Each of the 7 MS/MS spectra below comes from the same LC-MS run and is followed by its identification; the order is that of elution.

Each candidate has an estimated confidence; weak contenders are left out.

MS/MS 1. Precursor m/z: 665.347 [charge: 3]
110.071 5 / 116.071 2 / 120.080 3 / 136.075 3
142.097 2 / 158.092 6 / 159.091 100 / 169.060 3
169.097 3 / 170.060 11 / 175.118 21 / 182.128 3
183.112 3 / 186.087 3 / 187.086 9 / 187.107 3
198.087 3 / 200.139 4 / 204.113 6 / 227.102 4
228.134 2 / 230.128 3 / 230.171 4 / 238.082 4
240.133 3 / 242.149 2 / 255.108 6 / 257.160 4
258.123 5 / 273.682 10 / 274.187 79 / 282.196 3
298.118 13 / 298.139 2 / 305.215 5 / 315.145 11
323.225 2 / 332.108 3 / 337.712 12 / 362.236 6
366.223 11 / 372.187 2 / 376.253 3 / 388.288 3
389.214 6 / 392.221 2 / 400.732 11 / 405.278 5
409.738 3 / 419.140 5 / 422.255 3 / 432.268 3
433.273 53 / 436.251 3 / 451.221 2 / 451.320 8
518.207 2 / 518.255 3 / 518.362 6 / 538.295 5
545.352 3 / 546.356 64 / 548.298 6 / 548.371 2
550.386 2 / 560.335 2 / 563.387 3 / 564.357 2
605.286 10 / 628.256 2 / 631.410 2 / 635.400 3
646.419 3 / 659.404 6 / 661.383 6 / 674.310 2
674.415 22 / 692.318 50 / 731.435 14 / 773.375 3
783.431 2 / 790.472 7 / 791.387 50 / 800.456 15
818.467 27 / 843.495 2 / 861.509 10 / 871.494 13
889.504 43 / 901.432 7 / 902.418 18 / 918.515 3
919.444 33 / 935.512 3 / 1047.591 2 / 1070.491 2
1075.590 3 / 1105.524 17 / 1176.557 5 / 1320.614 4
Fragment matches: y1 +R at 175.118; y2 +V at 274.187; y3 +D at 389.214; y4 +E at 518.255; y5 +S at 605.286; y6 +S at 692.318; y7 +V at 791.387; y8 +Q at 919.444; y9 +W at 1105.524; y10 +A at 1176.557; y12 +GS at 1320.614; b1 +(+304.21)-G at 362.236; b2 +A at 433.273; b3 +L at 546.356; b4 +Q at 674.415; b5 +G at 731.435; b6 +S at 818.467; b7 +A at 889.504; b8 +W at 1075.590; y1-NH3 at 158.092; y2-NH3 at 257.160; y3-NH3 at 372.187; y6-H2O at 674.310; y7-H2O at 773.375; y8-H2O at 901.432; y8-NH3 at 902.418; y8-H2O(2+) at 451.221; b6-H2O at 800.456; b7-H2O at 871.494; a2 at 405.278; a3 at 518.362; a4 at 646.419; a6 at 790.472; a7 at 861.509; a8 at 1047.591; int. VS-H2O at 169.097; int. QG at 186.087; int. VS at 187.107; int. QV-CO at 200.139; int. QV at 228.134; int. AW-CO at 230.128; int. LQ at 242.149; int. AW at 258.123; int. WQ at 315.145; int. SED at 332.108; int. SSED at 419.140; imm. W at 159.091; whole tag at 305.215
Peptide: (+304.21)-GALQGSAWQVSSEDVR (confident)

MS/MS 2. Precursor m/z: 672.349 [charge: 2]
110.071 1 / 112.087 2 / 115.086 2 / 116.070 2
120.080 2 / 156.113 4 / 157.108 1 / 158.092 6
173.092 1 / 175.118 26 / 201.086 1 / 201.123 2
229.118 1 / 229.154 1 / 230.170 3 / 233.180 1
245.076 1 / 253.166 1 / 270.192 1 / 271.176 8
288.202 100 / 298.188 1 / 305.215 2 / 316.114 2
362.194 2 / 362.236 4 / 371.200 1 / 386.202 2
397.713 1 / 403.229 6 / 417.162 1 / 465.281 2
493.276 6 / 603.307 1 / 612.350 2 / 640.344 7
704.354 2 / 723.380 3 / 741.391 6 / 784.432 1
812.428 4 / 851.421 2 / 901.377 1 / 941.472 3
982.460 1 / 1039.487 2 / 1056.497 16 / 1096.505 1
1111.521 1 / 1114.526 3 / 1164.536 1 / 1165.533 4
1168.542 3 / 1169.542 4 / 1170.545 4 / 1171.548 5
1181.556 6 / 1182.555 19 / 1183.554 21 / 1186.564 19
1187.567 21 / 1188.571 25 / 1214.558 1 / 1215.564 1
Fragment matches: y1 +R at 175.118; y2 +L at 288.202; y3 +D at 403.229; y5 +AE at 603.307; y6 +T at 704.354; y7 +F at 851.421; y8 +M at 982.460; b1 +(+304.21)-G at 362.236; b2 +M at 493.276; b3 +F at 640.344; b4 +T at 741.391; b5 +A at 812.428; b6 +E at 941.472; b7 +D at 1056.497; y1-H2O at 157.108; y1-NH3 at 158.092; y2-H2O at 270.192; y2-NH3 at 271.176; y3-NH3 at 386.202; b4-H2O at 723.380; a2 at 465.281; a3 at 612.350; a5 at 784.432; int. TA at 173.092; int. AE at 201.086; int. DL-CO at 201.123; int. DL at 229.118; int. ED at 245.076; int. AED at 316.114; int. TAED at 417.162; imm. R-NH3 at 112.087; imm. F at 120.080; whole tag at 305.215
Peptide: (+304.21)-GMFTAEDLR (confident)

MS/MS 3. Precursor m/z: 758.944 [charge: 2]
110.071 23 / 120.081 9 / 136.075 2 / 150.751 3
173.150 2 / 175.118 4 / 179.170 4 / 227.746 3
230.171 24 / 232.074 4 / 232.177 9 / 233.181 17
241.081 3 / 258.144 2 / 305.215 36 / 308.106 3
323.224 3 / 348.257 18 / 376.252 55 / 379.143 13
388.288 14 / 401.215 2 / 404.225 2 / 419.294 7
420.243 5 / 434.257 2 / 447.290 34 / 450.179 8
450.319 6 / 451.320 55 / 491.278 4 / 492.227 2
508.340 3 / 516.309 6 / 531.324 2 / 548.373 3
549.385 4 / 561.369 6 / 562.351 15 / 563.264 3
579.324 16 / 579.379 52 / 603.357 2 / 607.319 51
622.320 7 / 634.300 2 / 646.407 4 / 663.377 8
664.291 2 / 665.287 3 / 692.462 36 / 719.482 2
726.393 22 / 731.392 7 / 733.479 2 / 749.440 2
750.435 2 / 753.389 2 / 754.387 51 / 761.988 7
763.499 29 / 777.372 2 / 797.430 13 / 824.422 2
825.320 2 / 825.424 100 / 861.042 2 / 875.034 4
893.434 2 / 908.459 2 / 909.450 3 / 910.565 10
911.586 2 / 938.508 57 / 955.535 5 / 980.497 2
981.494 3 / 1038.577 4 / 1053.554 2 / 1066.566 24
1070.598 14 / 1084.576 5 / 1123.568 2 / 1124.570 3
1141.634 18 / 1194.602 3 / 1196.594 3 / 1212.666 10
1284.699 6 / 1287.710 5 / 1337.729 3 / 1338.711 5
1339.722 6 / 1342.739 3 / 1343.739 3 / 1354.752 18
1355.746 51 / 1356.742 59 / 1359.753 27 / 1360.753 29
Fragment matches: y1 +K(+304.21) at 451.320; y2 +Q at 579.379; y3 +I at 692.462; y4 +A at 763.499; y5 +F at 910.565; y6 +C(+57.02) at 1070.598; y7 +A at 1141.634; b1 +(+304.21)-A at 376.252; b2 +A at 447.290; b3 +C(+57.02) at 607.319; b4 +F at 754.387; b5 +A at 825.424; b6 +I at 938.508; b7 +Q at 1066.566; y2-H2O at 561.369; y2-NH3 at 562.351; a1 at 348.257; a2 at 419.294; a3 at 579.324; a4 at 726.393; a5 at 797.430; a7 at 1038.577; parent-NH3(2+) at 750.435; int. AC(+57.02) at 232.074; int. C(+57.02)F at 308.106; int. AC(+57.02)F at 379.143; int. AC(+57.02)FA at 450.179; int. C(+57.02)FAI at 492.227; imm. F at 120.081; whole tag at 305.215
Peptide: (+304.21)-AAC(+57.02)FAIQK(+304.21) (confident)

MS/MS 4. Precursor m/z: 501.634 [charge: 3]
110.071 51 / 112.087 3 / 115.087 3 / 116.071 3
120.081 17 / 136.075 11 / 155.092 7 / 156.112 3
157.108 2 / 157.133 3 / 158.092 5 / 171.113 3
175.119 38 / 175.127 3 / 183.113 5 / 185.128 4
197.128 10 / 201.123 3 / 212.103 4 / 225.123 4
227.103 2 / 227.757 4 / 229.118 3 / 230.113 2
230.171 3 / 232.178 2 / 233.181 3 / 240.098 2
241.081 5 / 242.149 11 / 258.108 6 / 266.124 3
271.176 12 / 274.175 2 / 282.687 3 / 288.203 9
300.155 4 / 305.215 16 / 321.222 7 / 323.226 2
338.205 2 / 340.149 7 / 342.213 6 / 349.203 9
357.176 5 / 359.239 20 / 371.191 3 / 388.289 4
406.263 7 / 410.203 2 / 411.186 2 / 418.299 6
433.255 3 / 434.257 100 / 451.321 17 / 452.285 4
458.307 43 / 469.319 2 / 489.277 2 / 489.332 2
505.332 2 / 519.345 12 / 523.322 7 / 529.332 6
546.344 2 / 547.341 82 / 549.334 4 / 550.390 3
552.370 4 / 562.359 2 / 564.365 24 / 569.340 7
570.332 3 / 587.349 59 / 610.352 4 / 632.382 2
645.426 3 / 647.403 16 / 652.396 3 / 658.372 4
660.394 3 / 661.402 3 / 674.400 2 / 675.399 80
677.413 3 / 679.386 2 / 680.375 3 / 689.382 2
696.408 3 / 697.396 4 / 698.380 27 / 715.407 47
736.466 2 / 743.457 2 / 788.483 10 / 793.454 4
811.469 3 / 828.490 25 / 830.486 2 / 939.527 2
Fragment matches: y1 +R at 175.119; y2 +L at 288.203; y3 +A at 359.239; y4 +V at 458.307; y5 +E at 587.349; y6 +Q at 715.407; y7 +L at 828.490; b1 +(+304.21)-E at 434.257; b2 +L at 547.341; b3 +Q at 675.399; b4 +L at 788.483; y1-H2O at 157.108; y1-NH3 at 158.092; y2-NH3 at 271.176; y3-NH3 at 342.213; y5-H2O at 569.340; y6-H2O at 697.396; y6-NH3 at 698.380; y6-H2O(2+) at 349.203; y7-NH3 at 811.469; y8-NH3 at 939.527; b2-H2O at 529.332; b3-NH3 at 658.372; a1 at 406.263; a2 at 519.345; a3 at 647.403; int. AL-CO at 157.133; int. VA at 171.113; int. AL at 185.128; int. EV-CO at 201.123; int. EV at 229.118; int. QE-CO at 230.113; int. QE-H2O at 240.098; int. LQ at 242.149; int. QE at 258.108; int. EVA at 300.155; int. QEV at 357.176; int. LQE at 371.191; imm. R-NH3 at 112.087; whole tag at 305.215
Peptide: (+304.21)-ELQLQEVALR (confident)

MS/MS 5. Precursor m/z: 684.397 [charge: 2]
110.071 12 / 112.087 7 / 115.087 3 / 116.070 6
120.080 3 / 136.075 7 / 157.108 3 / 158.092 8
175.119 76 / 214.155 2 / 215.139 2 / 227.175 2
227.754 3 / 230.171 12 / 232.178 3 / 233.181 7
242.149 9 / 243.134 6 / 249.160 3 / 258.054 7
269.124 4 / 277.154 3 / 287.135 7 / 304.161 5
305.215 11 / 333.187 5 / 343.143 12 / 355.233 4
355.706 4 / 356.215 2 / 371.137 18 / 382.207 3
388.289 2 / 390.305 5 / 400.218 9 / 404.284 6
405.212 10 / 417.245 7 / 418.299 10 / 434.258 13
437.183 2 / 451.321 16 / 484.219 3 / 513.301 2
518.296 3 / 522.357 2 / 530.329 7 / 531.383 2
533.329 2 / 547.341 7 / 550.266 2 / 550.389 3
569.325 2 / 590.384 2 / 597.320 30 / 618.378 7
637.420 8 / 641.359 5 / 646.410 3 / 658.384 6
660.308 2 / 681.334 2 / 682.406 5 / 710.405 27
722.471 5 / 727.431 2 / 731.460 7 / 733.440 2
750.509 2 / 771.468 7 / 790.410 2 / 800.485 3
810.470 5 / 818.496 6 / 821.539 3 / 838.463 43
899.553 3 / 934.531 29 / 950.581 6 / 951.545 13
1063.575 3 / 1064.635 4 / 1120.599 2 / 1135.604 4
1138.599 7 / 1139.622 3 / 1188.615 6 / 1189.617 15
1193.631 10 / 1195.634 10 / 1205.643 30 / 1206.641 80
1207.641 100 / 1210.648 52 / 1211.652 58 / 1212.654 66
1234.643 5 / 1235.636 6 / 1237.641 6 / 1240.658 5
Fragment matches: y1 +R at 175.119; y2 +E at 304.161; y3 +L at 417.245; y4 +I at 530.329; y5 +Q at 658.384; y6 +I at 771.468; y7 +Y at 934.531; b1 +(+304.21)-E at 434.258; b2 +Y at 597.320; b3 +I at 710.405; b4 +Q at 838.463; b5 +I at 951.545; b6 +L at 1064.635; y1-H2O at 157.108; y1-NH3 at 158.092; y2-NH3 at 287.135; y3-NH3 at 400.218; y4-NH3 at 513.301; y5-NH3 at 641.359; a2 at 569.325; a3 at 682.406; a4 at 810.470; int. IQI at 355.233; int. ILE at 356.215; int. YIQ at 405.212; int. YIQI at 518.296; imm. R-NH3 at 112.087; imm. Y at 136.075; whole tag at 305.215
Peptide: (+304.21)-EYIQILER (confident)

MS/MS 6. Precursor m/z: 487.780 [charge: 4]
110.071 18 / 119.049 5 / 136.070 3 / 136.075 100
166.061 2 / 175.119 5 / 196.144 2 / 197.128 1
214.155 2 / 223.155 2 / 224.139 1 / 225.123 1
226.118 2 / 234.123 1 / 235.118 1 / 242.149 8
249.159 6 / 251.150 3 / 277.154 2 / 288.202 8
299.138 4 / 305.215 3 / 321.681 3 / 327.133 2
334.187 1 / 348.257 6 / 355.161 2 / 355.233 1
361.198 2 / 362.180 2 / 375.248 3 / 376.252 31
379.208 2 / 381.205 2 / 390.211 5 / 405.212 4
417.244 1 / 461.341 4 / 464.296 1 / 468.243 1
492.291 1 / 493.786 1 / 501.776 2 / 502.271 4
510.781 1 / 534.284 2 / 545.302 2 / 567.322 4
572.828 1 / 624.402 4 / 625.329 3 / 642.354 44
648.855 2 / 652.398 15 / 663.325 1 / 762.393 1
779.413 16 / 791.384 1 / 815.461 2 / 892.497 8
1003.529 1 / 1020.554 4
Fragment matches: y1 +R at 175.119; y2 +L at 288.202; y3 +E at 417.244; y4 +Q at 545.302; y5 +P at 642.354; y5(2+) at 321.681; y6 +H at 779.413; y6(2+) at 390.211; y7 +I at 892.497; y8 +Q at 1020.554; y8(2+) at 510.781; y9(2+) +L at 567.322; y10(2+) +Y at 648.855; b1 +(+304.21)-A at 376.252; b3 +LY at 652.398; b4 +Y at 815.461; y5-NH3 at 625.329; y6-NH3 at 762.393; y6-H2O(2+) at 381.205; y8-NH3 at 1003.529; y8-H2O(2+) at 501.776; y8-NH3(2+) at 502.271; a1 at 348.257; a2 at 461.341; a3 at 624.402; int. LQ-CO at 214.155; int. IH-CO at 223.155; int. PQ at 226.118; int. HP at 235.118; int. LQ at 242.149; int. LY-CO at 249.159; int. IH at 251.150; int. LY at 277.154; int. YY-CO at 299.138; int. YY at 327.133; int. PQE at 355.161; int. LQI at 355.233; int. QIH at 379.208; int. YLQ at 405.212; int. PQEL at 468.243; int. LQIH at 492.291; imm. H at 110.071; imm. Y at 136.075; whole tag at 305.215
Peptide: (+304.21)-ALYYLQIHPQELR (confident)

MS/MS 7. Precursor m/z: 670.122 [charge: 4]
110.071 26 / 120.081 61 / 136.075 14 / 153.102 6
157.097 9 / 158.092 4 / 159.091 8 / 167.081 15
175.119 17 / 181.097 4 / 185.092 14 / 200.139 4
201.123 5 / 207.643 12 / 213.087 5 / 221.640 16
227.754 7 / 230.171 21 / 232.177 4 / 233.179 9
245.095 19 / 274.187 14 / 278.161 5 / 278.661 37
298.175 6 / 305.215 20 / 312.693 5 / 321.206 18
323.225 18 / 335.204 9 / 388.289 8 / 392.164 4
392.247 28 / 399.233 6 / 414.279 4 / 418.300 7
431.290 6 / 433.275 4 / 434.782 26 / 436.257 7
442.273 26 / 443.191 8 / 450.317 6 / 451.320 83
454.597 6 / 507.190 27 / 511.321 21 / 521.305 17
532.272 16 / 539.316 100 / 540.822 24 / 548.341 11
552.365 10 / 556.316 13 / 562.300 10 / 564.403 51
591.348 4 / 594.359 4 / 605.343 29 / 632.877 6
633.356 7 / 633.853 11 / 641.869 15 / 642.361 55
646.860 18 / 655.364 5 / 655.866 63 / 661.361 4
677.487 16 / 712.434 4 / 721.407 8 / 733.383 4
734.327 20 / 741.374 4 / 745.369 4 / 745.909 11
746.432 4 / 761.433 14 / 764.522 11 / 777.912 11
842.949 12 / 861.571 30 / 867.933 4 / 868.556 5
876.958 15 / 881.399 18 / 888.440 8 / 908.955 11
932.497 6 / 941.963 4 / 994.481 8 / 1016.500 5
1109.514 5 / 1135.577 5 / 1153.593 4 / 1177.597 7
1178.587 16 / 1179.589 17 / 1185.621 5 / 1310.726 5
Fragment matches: y1 +K(+304.21) at 451.320; y2 +L at 564.403; y3 +L at 677.487; y4 +S at 764.522; y5 +P at 861.571; y5(2+) at 431.290; b1 +(+304.21)-M at 436.257; b2 +K(+304.21) at 868.556; b2(2+) at 434.782; b4(2+) +PD at 540.822; b5(2+) +E at 605.343; b6 +T at 1310.726; b6(2+) at 655.866; b8(2+) +PM(+15.99) at 777.912; b10(2+) +FD at 908.955; b6-H2O(2+) at 646.860; int. PSL at 298.175; int. PM(+15.99)F at 392.164; int. PM(+15.99)FD at 507.190; imm. F at 120.081; whole tag at 305.215
Peptide: (+304.21)-MK(+304.21)PDETPM(+15.99)FDPSLLK(+304.21) (confident)

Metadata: The origin of the sample is Homo sapiens. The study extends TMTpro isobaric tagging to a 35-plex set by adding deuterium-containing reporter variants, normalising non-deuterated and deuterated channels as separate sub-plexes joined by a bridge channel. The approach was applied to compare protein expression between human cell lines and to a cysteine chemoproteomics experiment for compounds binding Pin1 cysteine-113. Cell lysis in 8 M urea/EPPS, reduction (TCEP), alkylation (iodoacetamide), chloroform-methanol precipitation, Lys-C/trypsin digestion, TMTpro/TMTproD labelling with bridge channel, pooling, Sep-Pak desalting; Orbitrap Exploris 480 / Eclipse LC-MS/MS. Sample details: material: cells. Digestion protease: trypsin. For these spectra the fragmentation method was HCD.